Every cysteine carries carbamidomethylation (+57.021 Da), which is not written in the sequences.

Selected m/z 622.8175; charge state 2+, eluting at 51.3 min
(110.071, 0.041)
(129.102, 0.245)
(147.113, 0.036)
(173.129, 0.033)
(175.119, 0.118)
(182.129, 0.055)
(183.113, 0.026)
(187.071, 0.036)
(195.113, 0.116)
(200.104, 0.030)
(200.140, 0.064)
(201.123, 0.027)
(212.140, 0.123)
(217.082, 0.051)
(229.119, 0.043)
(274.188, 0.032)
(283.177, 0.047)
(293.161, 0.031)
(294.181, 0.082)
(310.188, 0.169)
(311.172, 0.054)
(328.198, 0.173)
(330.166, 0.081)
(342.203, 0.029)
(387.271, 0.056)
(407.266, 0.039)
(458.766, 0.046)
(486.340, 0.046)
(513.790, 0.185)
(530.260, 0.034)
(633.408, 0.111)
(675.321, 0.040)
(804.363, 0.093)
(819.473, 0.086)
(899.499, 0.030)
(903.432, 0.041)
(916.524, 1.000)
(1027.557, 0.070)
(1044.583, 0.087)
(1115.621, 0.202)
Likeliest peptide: IDLVEAEHYR
Match confidence: 90%
Alternatives: none
Modifications: none | Molecular formula: C55H85N15O18 | Precursor error: +0.6 ppm | Protein: Glutamate 5-kinase (proB, A0A857DHI6) | Position in protein: 106-115 | Protein's organism: Dehalobacter restrictus | Precursor neutral mass: 1243.620 Da
Annotated peaks: 110.071 is imm(H), 175.119 is y1, 201.123 is a2, 229.119 is b2, 342.203 is b3, 675.321 is y5, 804.363 is y6, 903.432 is y7
Likely interfering peptide: KAQPGEFVIVR (2+), giving 200.140 is b2, 274.188 is y2, 328.198 is b3, 387.271 is y3, 486.340 is y4, 633.408 is y5, 819.473 is y7, 916.524 is y8, 1044.583 is y9, 1115.621 is y10

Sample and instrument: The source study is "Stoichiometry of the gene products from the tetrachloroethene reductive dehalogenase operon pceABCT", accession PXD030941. Species: Dehalobacter restrictus. Cleavage enzyme: trypsin. Peptides were fragmented with HCD and the spectra were recorded on Orbitrap Exploris 480.